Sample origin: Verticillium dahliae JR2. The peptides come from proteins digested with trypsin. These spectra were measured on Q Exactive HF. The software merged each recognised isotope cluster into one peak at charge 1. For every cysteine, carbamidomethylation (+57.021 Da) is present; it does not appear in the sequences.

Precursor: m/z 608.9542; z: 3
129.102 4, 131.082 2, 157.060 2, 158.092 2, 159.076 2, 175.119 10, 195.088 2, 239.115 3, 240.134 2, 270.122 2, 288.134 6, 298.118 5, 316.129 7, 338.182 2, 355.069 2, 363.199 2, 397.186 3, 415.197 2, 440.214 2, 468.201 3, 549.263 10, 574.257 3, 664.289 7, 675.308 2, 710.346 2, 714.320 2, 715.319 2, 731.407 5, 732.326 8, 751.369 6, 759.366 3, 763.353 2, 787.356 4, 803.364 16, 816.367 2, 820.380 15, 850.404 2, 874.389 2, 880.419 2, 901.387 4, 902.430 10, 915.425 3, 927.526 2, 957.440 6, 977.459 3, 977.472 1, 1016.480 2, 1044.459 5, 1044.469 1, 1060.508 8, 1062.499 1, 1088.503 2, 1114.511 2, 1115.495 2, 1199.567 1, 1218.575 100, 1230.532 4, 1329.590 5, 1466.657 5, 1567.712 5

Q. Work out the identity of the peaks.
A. y1 +R at 175.119; y3 +ST at 363.199; y5 +GE at 549.263; y6 +D at 664.289; y7 +V at 763.353; y8 +G at 820.380; y9 +H at 957.440; y11 +GT at 1115.495; y12 +D at 1230.532; y13 +V at 1329.590; y14 +H at 1466.657; y15 +T at 1567.712; b2 +AS at 159.076; b7 at 710.346; b11 at 1062.499; y1-NH3 at 158.092; b3-H2O at 240.134; b9-H2O at 850.404; a2 at 131.082; VTH internal at 338.182

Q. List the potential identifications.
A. ASVTHVDGTHGVDGESTR (secure, 99%)

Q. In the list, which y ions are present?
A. y1, y3, y5, y6, y7, y8, y9, y11, y12, y13, y14 and y15.